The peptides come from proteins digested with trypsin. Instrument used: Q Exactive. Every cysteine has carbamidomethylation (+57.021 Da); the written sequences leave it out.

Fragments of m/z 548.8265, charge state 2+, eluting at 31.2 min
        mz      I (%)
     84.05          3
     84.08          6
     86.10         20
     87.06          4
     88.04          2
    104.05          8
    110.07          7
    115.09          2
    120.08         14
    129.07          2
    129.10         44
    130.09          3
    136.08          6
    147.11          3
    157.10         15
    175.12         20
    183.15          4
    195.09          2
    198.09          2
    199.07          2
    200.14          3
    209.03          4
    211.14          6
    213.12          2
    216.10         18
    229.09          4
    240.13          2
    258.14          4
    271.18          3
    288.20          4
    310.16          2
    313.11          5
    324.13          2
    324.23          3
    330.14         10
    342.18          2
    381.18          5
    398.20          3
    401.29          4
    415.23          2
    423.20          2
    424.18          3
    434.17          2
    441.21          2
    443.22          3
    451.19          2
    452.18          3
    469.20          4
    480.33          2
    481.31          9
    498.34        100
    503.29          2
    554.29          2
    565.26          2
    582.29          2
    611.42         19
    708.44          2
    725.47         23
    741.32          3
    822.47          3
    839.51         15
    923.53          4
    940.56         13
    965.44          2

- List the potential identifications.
  GVTNNIPLLR
Estimated confidence: confident

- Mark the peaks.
  498.34 = y4, 129.10 = a2, 725.47 = y6, 175.12 = y1, 86.10 = immonium L/I, 611.42 = y5, 216.10 = TN internal, 157.10 = b2, 839.51 = y7, 940.56 = y8, 330.14 = TNN internal, 481.31 = y4-NH3, 211.14 = IP internal, 258.14 = b3, 183.15 = IP-CO internal, 229.09 = NN internal, 288.20 = y2, 401.29 = y3, 469.20 = b5-NH3, 923.53 = y8-NH3, 87.06 = immonium N, 271.18 = y2-NH3, 443.22 = TNNI internal, 324.23 = IPL internal, 582.29 = b6-NH3, 708.44 = y6-NH3, 240.13 = b3-H2O, 198.09 = TN-H2O internal, 342.18 = NNI internal, 480.33 = y4-H2O

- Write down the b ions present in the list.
  b2 and b3.

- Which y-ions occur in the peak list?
  y1, y2, y3, y4, y5, y6, y7 and y8.

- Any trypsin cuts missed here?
  The peptide contains none.